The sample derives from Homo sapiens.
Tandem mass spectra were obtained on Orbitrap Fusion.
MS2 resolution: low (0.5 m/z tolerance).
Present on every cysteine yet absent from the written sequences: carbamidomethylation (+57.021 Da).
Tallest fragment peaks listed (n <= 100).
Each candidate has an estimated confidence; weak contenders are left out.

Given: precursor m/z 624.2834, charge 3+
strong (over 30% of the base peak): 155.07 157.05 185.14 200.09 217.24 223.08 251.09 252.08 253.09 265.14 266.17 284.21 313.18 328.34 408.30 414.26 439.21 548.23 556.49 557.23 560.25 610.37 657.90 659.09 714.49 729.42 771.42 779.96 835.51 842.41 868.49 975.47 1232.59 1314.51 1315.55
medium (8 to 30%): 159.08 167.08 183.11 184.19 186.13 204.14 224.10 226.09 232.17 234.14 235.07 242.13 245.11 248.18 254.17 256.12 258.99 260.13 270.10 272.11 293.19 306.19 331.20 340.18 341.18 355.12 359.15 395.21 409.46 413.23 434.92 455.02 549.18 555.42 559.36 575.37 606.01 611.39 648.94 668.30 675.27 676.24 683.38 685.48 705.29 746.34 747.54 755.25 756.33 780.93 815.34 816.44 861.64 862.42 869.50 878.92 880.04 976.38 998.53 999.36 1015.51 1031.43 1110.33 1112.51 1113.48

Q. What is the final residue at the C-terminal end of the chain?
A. The residue is lysine (K).

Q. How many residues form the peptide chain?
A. It contains 16 residues.

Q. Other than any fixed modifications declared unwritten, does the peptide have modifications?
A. Yes. Modification list: a heavy SILAC label on K16.

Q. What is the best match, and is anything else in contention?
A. LAQMISDHNDADFEEK(+8) (0.99)

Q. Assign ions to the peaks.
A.
- y1 +K(+8), 155.07
- y2 +E, 284.21
- y3 +E, 413.23
- y4 +F, 560.25
- y5 +D, 675.27
- y6 +A, 746.34
- y8 +ND, 975.47
- y9 +H, 1112.51
- y11 +SD, 1314.51
- y11++, 657.90
- y11+++, 439.21
- y12++ +I, 714.49
- y13++ +M, 779.96
- b2 +LA, 185.14
- b3 +Q, 313.18
- y3-H2O, 395.21
- b2-H2O, 167.08
- b5 or y9++, 557.23
- y8 iso1, 976.38
- y11 iso1, 1315.55

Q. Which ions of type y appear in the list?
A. y1, y2, y3, y4, y5, y6, y8, y9, y11, y12 and y13.